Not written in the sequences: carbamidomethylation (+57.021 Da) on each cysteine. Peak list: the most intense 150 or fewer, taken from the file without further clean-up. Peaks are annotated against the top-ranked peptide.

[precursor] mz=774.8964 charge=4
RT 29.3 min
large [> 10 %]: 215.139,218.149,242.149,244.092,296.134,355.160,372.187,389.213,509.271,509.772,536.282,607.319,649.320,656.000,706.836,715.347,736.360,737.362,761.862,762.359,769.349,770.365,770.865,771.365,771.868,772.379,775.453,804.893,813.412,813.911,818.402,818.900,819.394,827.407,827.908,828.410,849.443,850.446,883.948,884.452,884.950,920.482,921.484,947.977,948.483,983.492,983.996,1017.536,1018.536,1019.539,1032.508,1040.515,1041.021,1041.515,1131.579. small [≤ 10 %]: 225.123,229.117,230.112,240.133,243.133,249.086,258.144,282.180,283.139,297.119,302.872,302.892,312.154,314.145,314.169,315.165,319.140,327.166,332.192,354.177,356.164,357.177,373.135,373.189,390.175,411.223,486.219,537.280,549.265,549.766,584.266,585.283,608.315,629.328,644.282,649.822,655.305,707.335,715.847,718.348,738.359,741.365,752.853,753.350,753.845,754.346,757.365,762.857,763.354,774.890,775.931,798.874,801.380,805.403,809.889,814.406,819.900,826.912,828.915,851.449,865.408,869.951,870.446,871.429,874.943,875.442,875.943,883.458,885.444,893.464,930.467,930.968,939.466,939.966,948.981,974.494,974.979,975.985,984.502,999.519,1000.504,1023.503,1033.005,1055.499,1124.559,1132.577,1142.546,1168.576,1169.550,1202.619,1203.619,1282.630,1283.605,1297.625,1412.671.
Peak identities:
215.139: int TL
218.149: y2
225.123: int LE-H2O
240.133: b2-H2O
242.149: int QI
243.133: int LE
244.092: int EN
258.144: b2
282.180: int PAL
283.139: int ANP
314.145: int QAN
314.169: int ALE
315.165: y3-NH3
319.140: int FGN
332.192: y3
354.177: b3-H2O
355.160: b3-NH3
356.164: b3-NH3 isotope
357.177: int DQI
372.187: b3
373.135: int EDQ
373.189: b3 isotope
389.213: y4
390.175: int AFGN
411.223: int PALE
486.219: int LEDQ
509.271: y10 2+
509.772: y10 2+ isotope
536.282: y5
537.280: y5 isotope
584.266: b5
607.319: y6
629.328: int PALEAF
649.320: b12 2+
649.822: b12 2+ isotope
655.305: b6
656.000: b18 3+
706.836: b13 2+
707.335: b13 2+ isotope
718.348: y7-H2O
736.360: y7
737.362: y7 isotope
738.359: y7 2nd isotope
761.862: b14-H2O 2+
762.359: b14-NH3 2+
762.857: b14-NH3 2+ isotope
763.354: b14-NH3 2+ 2nd isotope
769.349: b7
770.865: b14 2+
771.365: b14 2+ isotope
771.868: b14 2+ 2nd isotope
774.890: precursor 4+
818.402: b15-H2O 2+
818.900: b15-NH3 2+
819.394: b15-NH3 2+ isotope
819.900: b15-NH3 2+ 2nd isotope
827.407: b15 2+
827.908: b15 2+ isotope
828.410: b15 2+ 2nd isotope
828.915: b15 2+ 3rd isotope
849.443: y8
850.446: y8 isotope
851.449: y8 2nd isotope
874.943: b16-H2O 2+
875.442: b16-H2O 2+ isotope
875.943: b16-H2O 2+ 2nd isotope
883.948: b16 2+
884.452: b16 2+ isotope
884.950: b16 2+ 2nd isotope
885.444: b16 2+ 3rd isotope
920.482: y9
921.484: y9 isotope
939.466: b17-NH3 2+
939.966: b17-NH3 2+ isotope
947.977: b17 2+
948.483: b17 2+ isotope
948.981: b17 2+ 2nd isotope
974.494: b18-H2O 2+
974.979: b18-NH3 2+
983.492: b18 2+
983.996: b18 2+ isotope
984.502: b18 2+ 2nd isotope
999.519: y10-H2O
1000.504: y10-NH3
1017.536: y10
1018.536: y10 isotope
1019.539: y10 2nd isotope
1040.515: b19 2+
1041.021: b19 2+ isotope
1041.515: b19 2+ 2nd isotope
1055.499: b10
1124.559: b21 2+
1131.579: y11
1132.577: y11 isotope
1202.619: y12
1203.619: y12 isotope
1297.625: b12
1412.671: b13
Possible identities:
* KENPN(deam)ANKGTLEDQIIQANPALEAFGNAK (very likely, 90%)
Molecular formula: C133H214N38O47
Calculated mass: 3095.5524 Da
Error: +1.3 ppm
Explained intensity: 78%
Cleavages seen: 22 of 28
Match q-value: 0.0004
Observed mass: 3095.556 Da
Stretches of unproven order: K1-E2, P4-N5, K8-T10, L11-E12, A28-K29

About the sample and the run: The material is from Mus musculus. The sample: genotype: wild type; treatment: anti-MCCA antibody pull-down. Digestion of the proteins employed trypsin. Acquisition: HCD on Q Exactive.